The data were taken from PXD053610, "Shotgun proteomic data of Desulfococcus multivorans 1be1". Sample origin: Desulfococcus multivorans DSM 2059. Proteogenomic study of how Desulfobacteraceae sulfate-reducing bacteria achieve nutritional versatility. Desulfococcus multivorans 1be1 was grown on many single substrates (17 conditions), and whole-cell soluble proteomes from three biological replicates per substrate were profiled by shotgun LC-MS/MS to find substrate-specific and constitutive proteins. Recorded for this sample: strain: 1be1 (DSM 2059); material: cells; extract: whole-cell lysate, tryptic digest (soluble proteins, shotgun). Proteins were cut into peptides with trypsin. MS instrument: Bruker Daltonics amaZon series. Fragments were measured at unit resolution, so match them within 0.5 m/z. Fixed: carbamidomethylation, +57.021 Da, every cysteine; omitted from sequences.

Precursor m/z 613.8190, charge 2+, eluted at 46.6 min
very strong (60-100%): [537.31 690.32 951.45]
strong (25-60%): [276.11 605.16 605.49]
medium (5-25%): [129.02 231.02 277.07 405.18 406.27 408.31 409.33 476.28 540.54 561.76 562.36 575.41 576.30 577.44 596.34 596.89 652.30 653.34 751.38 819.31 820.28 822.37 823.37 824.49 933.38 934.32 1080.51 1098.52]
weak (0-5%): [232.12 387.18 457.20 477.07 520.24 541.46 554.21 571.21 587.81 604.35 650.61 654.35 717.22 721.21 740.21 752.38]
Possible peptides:
* FKEAVDENFK (prob. 99%)
PTMs: none
Calculated monoisotopic mass: 1225.5979 Da
Mass error: +20.8 ppm
Explained intensity: 70%
Bonds covered: 9 of 9
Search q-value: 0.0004
Source protein: Phasin (dsmv_3713, S7U7B6)
Protein's organism: Desulfococcus multivorans
Measured neutral mass: 1225.623 Da
Order not shown by the fragments: none
Peak assignments: 408.31 is y3 | 537.31 is y4 | 652.30 is y5 | 751.38 is y6 | 822.37 is y7 | 951.45 is y8 | 540.54 is y9^2 | 276.11 is b2 | 405.18 is b3 | 476.28 is b4 | 575.41 is b5 | 690.32 is b6 | 819.31 is b7 | 933.38 is b8 | 1080.51 is b9 | 129.02 is y1-H2O | 520.24 is y4-NH3 | 387.18 is b3-H2O | 605.16 is parent-H2O^2 | 576.30 is b5 isotope | 752.38 is y6 isotope